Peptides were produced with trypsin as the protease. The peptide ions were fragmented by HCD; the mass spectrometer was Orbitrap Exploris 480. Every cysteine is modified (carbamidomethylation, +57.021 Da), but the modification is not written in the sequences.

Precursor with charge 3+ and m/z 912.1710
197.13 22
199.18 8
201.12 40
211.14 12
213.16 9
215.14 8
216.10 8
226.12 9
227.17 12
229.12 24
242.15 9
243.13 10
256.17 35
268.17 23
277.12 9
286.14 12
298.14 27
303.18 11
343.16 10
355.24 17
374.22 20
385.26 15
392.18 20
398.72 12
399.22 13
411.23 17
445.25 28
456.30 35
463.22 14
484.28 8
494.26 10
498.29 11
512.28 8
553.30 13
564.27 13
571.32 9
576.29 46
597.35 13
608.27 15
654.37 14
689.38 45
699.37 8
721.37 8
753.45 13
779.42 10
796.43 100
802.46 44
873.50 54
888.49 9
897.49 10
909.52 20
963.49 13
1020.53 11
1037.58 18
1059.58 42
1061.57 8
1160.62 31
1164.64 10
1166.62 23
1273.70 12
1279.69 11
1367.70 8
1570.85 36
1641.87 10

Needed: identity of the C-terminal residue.
R (arginine).

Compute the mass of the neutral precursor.
The m/z less the proton mass (1.00728), all multiplied by 3, is 2733.491 Da.

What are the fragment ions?
303.18: y2, 374.22: y3, 445.25: y4, 576.29: y5, 689.38: y6, 802.46: y7, 873.50: y8, 1059.58: y9, 1160.62: y10, 1273.70: y11, 1570.85: y14, 1641.87: y15, 256.17: b3, 355.24: b4, 597.35: b6, 654.37: b7, 753.45: b8, 897.49: b10, 1164.64: b13, 197.13: internal PV, 199.18: internal LI-CO, 213.16: internal VL, 215.14: internal LT, 227.17: internal LI, 243.13: internal LE, 268.17: internal PVA, 298.14: internal PAE, 343.16: internal EGVG, 399.22: internal VLEG, 411.23: internal PAEL

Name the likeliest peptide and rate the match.
GVVVLEGVGSPVAPAELTWALIMAAQR
Conf.: confident

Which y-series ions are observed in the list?
y2, y3, y4, y5, y6, y7, y8, y9, y10, y11, y14 and y15.